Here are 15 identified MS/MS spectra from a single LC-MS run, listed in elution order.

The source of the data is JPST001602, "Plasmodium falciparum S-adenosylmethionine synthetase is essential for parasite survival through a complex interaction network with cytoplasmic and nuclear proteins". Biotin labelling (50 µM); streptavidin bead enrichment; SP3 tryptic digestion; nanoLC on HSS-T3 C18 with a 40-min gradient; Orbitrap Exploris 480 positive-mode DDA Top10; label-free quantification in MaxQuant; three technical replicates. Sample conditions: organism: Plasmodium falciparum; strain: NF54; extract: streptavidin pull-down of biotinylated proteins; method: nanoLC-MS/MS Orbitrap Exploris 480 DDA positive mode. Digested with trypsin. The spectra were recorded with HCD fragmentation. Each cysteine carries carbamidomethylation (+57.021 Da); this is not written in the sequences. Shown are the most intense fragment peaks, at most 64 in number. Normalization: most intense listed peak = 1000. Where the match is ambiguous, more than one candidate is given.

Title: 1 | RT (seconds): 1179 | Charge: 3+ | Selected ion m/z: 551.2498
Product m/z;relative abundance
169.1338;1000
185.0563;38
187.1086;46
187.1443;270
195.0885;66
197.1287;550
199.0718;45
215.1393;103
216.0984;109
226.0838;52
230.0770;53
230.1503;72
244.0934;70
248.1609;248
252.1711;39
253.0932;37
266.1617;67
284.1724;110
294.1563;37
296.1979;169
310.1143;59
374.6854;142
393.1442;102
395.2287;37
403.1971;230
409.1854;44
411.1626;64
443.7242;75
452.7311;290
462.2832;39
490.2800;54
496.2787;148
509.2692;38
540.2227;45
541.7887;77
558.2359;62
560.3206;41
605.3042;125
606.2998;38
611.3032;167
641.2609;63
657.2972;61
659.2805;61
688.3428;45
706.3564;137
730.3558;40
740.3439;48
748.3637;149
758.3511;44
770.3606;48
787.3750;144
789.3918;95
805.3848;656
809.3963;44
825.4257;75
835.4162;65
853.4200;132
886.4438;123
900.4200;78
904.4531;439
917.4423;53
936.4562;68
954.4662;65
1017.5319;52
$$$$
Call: NEYNDVQNDYIHK (0.90)
Assignments:
216.0984,a2
226.0838,b2-H2O
244.0934,b2
266.1617,y2-H2O
284.1724,y2
560.3206,y4
789.3918,y6
900.4200,y7-NH3
917.4423,y7

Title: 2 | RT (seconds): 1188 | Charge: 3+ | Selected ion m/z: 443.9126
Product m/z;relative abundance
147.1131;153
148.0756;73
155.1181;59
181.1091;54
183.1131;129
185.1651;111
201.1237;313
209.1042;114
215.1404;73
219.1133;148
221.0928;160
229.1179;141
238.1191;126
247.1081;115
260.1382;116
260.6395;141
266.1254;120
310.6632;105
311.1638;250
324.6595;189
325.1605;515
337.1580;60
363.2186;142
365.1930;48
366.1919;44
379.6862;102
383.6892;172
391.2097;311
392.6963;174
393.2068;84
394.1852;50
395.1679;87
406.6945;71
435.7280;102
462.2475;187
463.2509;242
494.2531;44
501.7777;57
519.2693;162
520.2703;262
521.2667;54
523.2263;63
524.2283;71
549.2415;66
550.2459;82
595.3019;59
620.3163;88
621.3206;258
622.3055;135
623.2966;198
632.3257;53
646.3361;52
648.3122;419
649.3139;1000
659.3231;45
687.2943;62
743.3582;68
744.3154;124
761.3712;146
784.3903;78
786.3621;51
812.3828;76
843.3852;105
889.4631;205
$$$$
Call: VEVIKEEENIK (0.90)
Assignments:
147.1131,y1
201.1237,a2
229.1179,b2
501.7777,y8++
632.3257,y5
743.3582,y6-H2O
761.3712,y6
889.4631,y7

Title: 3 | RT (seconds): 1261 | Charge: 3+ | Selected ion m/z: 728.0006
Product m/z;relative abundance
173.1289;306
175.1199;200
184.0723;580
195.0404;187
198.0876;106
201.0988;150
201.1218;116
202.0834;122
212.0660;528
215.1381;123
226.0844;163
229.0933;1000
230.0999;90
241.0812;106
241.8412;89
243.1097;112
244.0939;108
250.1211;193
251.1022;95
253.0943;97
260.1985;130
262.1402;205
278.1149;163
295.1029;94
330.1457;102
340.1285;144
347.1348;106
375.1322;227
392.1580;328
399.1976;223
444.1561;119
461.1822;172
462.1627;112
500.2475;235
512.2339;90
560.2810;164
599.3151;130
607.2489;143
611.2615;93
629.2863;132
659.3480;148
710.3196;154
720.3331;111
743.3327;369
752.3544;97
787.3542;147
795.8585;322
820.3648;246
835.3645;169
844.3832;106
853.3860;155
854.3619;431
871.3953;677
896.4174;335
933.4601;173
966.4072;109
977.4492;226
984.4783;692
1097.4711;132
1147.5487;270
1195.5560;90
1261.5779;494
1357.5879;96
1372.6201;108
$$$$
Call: NNYSISNQNYIQNETHDK (0.99)
Assignments:
173.1289,int SI-CO
184.0723,int SN-H2O
201.0988,a2
201.1218,int SI
202.0834,int SN
212.0660,b2-NH3
226.0844,int NE-H2O
229.0933,b2
243.1097,int NQ
244.0939,int NE
250.1211,int NY-CO
251.1022,int YS
253.0943,int HD
262.1402,y2
278.1149,int NY
375.1322,b3-NH3
392.1580,b3
399.1976,y3
461.1822,b4-H2O
462.1627,b4-NH3
500.2475,y4
629.2863,y5
743.3327,y6
752.3544,y12++
787.3542,y13-NH3++
795.8585,y13++
853.3860,y7-H2O
854.3619,y7-NH3
871.3953,y7
977.4492,y16++
984.4783,y8
1147.5487,y9
1261.5779,y10
1372.6201,y11-NH3

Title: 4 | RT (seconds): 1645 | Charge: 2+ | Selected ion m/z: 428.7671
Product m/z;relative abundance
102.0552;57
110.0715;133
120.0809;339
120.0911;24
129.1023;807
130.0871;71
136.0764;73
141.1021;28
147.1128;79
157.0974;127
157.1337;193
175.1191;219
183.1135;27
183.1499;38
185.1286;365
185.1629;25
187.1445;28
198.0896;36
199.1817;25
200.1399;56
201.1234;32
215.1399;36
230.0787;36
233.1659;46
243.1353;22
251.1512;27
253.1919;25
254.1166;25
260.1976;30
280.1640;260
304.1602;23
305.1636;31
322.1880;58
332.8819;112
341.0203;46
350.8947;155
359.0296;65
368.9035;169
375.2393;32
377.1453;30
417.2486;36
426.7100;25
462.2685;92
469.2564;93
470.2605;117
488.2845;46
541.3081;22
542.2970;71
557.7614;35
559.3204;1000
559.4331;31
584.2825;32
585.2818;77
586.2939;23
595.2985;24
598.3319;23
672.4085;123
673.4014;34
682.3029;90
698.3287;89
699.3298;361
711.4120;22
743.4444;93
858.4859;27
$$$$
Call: LAIPSSLR (0.99)
Assignments:
157.1337,a2
175.1191,y1
185.1286,b2
280.1640,y5++
375.2393,y3
462.2685,y4
541.3081,y5-H2O
542.2970,y5-NH3
559.3204,y5
672.4085,y6
743.4444,y7

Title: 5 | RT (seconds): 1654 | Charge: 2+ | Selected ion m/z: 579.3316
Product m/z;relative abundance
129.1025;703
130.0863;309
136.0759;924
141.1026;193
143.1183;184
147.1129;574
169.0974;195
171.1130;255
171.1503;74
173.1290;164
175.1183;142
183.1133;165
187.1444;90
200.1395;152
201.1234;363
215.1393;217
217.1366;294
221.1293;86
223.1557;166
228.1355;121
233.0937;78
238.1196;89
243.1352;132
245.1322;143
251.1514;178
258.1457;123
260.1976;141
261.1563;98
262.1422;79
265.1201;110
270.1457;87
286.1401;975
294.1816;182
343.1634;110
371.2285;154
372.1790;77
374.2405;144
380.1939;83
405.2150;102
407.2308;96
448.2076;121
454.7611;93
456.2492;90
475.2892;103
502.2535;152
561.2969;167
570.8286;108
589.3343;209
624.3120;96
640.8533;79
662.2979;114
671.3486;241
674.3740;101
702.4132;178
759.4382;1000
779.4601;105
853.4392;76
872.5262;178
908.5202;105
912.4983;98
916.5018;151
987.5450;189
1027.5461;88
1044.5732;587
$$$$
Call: IGDIGLNTNLK (0.99)
Assignments:
129.1025,y1-H2O
130.0863,y1-NH3
143.1183,a2
147.1129,y1
171.1130,b2
200.1395,int LN-CO
228.1355,int LN
258.1457,a3
260.1976,y2
286.1401,b3
343.1634,int GDIG
374.2405,y3
456.2492,b5
475.2892,y4
589.3343,y5
702.4132,y6
759.4382,y7
872.5262,y8
987.5450,y9
1027.5461,y10-NH3
1044.5732,y10

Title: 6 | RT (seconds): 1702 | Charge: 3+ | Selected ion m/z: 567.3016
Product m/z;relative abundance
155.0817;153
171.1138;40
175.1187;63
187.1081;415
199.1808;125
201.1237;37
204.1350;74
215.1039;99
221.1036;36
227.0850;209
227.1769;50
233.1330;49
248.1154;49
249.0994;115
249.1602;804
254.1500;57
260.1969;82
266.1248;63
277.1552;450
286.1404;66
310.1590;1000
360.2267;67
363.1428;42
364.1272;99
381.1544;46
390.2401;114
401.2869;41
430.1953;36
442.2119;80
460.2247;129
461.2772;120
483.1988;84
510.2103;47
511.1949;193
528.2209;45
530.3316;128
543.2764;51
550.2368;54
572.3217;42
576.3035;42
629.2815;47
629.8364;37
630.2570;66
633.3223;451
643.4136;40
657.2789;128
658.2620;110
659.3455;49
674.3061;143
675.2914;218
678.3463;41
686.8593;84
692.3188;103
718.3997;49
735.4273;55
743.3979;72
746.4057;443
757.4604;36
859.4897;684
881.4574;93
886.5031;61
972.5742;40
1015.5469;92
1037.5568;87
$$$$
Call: DVINDKEENIEILR (0.90)
Assignments:
175.1187,y1
187.1081,a2
215.1039,b2
401.2869,y3
530.3316,y4
572.3217,y9++
629.8364,y10++
643.4136,y5
678.3463,y11-NH3++
686.8593,y11++
743.3979,y12++
757.4604,y6
886.5031,y7
1015.5469,y8

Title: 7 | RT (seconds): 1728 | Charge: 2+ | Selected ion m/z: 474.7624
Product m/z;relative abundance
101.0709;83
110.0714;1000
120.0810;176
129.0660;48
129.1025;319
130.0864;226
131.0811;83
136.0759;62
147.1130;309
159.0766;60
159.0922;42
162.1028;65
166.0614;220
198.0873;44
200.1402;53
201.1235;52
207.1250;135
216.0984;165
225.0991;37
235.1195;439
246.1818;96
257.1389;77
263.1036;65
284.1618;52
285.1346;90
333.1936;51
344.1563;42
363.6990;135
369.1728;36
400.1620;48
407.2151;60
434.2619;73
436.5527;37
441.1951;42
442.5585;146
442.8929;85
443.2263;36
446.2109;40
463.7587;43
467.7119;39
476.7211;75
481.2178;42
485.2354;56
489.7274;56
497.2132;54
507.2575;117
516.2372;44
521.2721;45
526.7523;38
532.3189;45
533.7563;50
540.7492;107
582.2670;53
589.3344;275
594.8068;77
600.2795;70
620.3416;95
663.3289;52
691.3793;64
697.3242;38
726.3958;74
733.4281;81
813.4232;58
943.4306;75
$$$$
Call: TNLLSSWK (0.99)
Assignments:
129.1025,y1-H2O
130.0864,y1-NH3
147.1130,y1
159.0922,imm W
198.0873,b2-H2O
216.0984,b2
333.1936,y2
507.2575,y4
620.3416,y5
733.4281,y6

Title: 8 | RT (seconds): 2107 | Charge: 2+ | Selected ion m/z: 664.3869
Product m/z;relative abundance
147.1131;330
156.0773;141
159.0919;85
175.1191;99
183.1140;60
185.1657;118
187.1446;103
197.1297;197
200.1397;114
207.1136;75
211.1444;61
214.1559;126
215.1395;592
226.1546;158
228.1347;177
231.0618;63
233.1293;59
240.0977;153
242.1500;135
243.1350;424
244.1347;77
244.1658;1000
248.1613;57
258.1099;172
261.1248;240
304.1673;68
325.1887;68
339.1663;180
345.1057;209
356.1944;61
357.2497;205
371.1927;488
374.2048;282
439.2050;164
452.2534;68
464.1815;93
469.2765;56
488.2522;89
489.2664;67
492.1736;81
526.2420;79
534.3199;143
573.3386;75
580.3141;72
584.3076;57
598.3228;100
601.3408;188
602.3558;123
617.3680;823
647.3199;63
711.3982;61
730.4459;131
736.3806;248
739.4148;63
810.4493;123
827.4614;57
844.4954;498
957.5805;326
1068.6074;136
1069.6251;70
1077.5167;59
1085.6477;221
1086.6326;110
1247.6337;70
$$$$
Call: IEQINLPYLPK (0.99)
Assignments:
147.1131,y1
200.1397,int IN-CO
211.1444,int LP
214.1559,int QI-CO
215.1395,a2
226.1546,y2-H2O
228.1347,int IN
233.1293,int PY-CO
240.0977,int EQ-H2O
242.1500,int QI
243.1350,b2
244.1658,y2
258.1099,int EQ
261.1248,int PY
325.1887,int NLP
356.1944,int QIN
357.2497,y3
371.1927,b3
469.2765,int QINL
488.2522,int NLPY
580.3141,b5-H2O
598.3228,b5
617.3680,y5
711.3982,b6
730.4459,y6
827.4614,y7-NH3
844.4954,y7
957.5805,y8
1068.6074,y9-NH3
1085.6477,y9

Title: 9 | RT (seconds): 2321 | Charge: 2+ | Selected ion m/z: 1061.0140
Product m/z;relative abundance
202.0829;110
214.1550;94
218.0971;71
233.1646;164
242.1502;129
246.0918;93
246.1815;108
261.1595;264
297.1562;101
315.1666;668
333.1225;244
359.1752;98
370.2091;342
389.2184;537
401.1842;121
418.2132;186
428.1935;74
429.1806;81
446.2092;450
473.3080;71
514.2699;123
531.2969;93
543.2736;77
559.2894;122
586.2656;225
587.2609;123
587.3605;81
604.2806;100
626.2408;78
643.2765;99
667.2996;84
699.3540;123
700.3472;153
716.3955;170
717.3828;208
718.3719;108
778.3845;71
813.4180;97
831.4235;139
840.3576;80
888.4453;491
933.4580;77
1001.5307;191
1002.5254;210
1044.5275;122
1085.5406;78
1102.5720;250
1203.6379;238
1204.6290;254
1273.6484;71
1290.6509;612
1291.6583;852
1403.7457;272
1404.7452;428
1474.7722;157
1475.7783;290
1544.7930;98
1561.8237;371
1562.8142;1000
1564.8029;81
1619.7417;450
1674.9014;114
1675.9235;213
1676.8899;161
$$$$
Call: FLQIPSESFYELYDQNK (0.90)
Assignments:
233.1646,a2
261.1595,b2
389.2184,b3
667.2996,y5
1619.7417,y13
Probably mixed in: LSNMISALSTTIGDENNIVK (2+, m/z 1060.55): y2 246.1815, b3 315.1666, b4 446.2092, y4 473.3080, b5 559.2894, y6 716.3955, y7 831.4235, y8 888.4453, y9 1001.5307, y10 1102.5720, y12 1290.6509, y13 1403.7457, y14 1474.7722, y16 1674.9014

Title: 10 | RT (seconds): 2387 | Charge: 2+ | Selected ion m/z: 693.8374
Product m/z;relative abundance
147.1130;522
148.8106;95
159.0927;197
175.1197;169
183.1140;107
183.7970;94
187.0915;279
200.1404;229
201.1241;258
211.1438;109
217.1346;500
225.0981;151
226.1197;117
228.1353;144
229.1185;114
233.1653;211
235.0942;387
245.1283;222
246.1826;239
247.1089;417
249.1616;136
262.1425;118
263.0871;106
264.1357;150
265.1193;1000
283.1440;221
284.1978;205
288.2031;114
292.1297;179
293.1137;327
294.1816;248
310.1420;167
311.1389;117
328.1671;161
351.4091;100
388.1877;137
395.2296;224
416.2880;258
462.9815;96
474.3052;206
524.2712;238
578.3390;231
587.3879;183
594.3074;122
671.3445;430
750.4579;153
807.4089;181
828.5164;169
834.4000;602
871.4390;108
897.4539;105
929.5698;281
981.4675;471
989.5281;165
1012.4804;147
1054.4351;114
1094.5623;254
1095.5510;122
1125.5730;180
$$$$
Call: EYLFYFETFK (0.99)
Assignments:
147.1130,y1
265.1193,a2
293.1137,b2
294.1816,y2
388.1877,b3-H2O
395.2296,y3
524.2712,y4
671.3445,y5
834.4000,y6
981.4675,y7
1094.5623,y8

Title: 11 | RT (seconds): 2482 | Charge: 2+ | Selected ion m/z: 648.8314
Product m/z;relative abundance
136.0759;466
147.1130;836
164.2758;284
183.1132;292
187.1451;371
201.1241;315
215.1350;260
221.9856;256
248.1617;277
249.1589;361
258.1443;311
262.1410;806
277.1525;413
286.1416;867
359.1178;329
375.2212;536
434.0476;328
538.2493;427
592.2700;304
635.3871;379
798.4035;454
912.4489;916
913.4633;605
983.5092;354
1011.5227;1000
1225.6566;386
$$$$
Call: DGIVNFIDEFK (0.99)
Assignments:
147.1130,y1
258.1443,a3
277.1525,y2-NH3
286.1416,b3
538.2493,y4
798.4035,y6
912.4489,y7
1011.5227,y8

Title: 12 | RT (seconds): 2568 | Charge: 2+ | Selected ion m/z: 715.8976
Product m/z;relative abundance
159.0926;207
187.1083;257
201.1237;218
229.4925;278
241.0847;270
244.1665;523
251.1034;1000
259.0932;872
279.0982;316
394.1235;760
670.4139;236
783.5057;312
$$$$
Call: EELFELAIELPK (0.90)
Assignments:
241.0847,b2-H2O
244.1665,y2
259.0932,b2
670.4139,y6
783.5057,y7

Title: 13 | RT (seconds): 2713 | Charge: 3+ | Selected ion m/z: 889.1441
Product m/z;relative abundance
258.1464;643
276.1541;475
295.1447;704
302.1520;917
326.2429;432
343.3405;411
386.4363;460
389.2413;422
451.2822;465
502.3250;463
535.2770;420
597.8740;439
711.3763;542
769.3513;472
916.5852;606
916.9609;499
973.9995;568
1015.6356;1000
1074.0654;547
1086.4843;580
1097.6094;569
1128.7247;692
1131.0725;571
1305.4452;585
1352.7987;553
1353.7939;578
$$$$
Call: NDNKNEELENISHLVTIVTILEK (0.90)
Assignments:
258.1464,y2-H2O
276.1541,y2
389.2413,y3
502.3250,y4
769.3513,b13++
916.5852,y8
1015.6356,y9
1086.4843,b9
1097.6094,y19++
1128.7247,y10
1352.7987,y12
1353.7939,y12 iso1

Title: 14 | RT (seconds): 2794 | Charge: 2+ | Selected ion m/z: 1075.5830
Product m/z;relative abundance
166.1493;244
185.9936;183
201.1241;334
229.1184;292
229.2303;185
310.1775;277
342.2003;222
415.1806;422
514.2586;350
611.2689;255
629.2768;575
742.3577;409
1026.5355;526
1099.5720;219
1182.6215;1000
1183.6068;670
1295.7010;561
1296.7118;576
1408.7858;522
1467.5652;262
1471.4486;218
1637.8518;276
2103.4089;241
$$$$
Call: DLEGVDIILGVCSSGLLVYK (0.90)
Assignments:
201.1241,a2
229.1184,b2
310.1775,y2
342.2003,int DII
415.1806,b4
514.2586,b5
611.2689,b6-H2O
629.2768,b6
742.3577,b7
1026.5355,y9
1182.6215,y11
1295.7010,y12
1296.7118,y12 iso1
1408.7858,y13

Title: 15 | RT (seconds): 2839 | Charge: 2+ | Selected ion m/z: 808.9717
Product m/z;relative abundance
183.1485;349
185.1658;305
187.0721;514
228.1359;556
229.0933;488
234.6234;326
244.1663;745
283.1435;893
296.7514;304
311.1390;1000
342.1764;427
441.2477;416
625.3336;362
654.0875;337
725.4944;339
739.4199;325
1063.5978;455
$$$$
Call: INNVLLSFLIIDDK (0.90)
Assignments:
228.1359,b2
342.1764,b3
441.2477,b4
1063.5978,y9